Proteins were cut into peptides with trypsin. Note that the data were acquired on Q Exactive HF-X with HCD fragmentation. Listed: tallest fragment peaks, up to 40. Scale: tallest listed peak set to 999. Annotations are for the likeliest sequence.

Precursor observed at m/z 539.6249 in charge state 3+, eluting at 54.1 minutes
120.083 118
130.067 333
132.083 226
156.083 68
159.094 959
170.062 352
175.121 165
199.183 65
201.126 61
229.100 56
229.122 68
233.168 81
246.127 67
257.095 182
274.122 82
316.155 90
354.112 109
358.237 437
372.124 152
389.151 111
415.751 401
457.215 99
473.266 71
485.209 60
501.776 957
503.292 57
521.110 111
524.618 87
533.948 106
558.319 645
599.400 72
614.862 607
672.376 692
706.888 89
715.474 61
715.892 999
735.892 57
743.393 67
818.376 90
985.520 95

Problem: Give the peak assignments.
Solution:
  715.892 y13^2
  159.094 immonium W
  501.776 y9^2
  672.376 y12^2
  558.319 y10^2
  614.862 y11^2
  358.237 y6^2
  415.751 y7^2
  175.121 y1
  389.151 b3
  533.948 precursor-NH3^3
  985.520 y9-NH3
  316.155 internal SDL
  706.888 y13-H2O^2
  274.122 b2
  473.266 y8^2
  229.122 internal DL
  246.127 a2
  201.126 internal SL

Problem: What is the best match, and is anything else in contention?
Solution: WSDLIGDDLASLRR
Match confidence: 0.99